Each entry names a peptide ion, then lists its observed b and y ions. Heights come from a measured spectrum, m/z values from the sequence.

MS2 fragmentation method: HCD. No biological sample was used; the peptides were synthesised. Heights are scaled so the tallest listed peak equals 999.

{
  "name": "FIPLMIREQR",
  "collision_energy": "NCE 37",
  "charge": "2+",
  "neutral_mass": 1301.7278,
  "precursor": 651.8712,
  "peaks": [[175.12, 180, "y_1"], [261.16, 80, "b_2"], [303.18, 300, "y_2"], [358.21, 20, "b_3"], [416.73, 30, "y_6^2+"], [432.22, 50, "y_3"], [473.27, 20, "y_7^2+"], [500.79, 20, "b_8^2+"], [521.79, 999, "y_8^2+"], [578.34, 80, "y_9^2+"], [588.32, 20, "y_4"], [701.41, 20, "y_5"], [832.45, 30, "y_6"], [871.52, 40, "b_7"], [945.53, 30, "y_7"], [1000.56, 140, "b_8"], [1042.58, 230, "y_8"], [1128.62, 20, "b_9"]]
}

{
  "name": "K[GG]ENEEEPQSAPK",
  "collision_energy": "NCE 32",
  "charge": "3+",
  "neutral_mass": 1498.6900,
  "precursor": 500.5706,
  "peaks": [[147.11, 50, "y_1"], [244.17, 270, "y_2"], [308.14, 30, "b_4^2+"], [314.18, 649, "y_6^2+"], [315.20, 70, "y_3"], [372.19, 90, "b_2"], [372.66, 20, "b_5^2+"], [402.23, 230, "y_4"], [486.23, 120, "b_3"], [530.29, 130, "y_5"], [615.27, 310, "b_4"], [627.35, 999, "y_6"], [744.32, 310, "b_5"], [756.39, 100, "y_7"], [873.36, 130, "b_6"], [885.43, 30, "y_8"]]
}

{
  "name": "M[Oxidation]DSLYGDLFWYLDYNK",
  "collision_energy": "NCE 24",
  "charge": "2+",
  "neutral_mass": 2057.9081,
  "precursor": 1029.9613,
  "peaks": [[147.11, 30, "y_1"], [261.16, 190, "y_2"], [263.07, 639, "b_2"], [350.10, 460, "b_3"], [424.22, 210, "y_3"], [463.19, 310, "b_4"], [539.25, 450, "y_4"], [626.25, 240, "b_5"], [652.33, 360, "y_5"], [683.27, 50, "b_6"], [798.30, 150, "b_7"], [815.39, 639, "y_6"], [911.38, 140, "b_8"], [1001.47, 559, "y_7"], [1058.45, 130, "b_9"], [1148.54, 400, "y_8"], [1244.53, 120, "b_10"], [1261.63, 240, "y_9"], [1376.65, 180, "y_10"], [1407.59, 50, "b_11"], [1433.67, 999, "y_11"], [1520.68, 40, "b_12"], [1596.74, 709, "y_12"], [1635.70, 30, "b_13"], [1709.82, 160, "y_13"], [1796.85, 90, "y_14"]]
}

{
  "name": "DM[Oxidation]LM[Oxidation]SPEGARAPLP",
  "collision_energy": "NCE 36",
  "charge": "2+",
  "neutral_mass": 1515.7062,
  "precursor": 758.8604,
  "peaks": [[116.07, 310, "y_1"], [229.15, 20, "y_2"], [263.07, 999, "b_2"], [326.21, 30, "y_3"], [376.15, 500, "b_3"], [454.25, 50, "y_9^2+"], [523.19, 110, "b_4"], [553.35, 80, "y_5"], [596.26, 20, "b_11^2+"], [610.22, 20, "b_5"], [624.38, 40, "y_6"], [681.40, 280, "y_7"], [810.45, 140, "y_8"], [907.50, 969, "y_9"], [994.53, 739, "y_10"], [1141.57, 110, "y_11"]]
}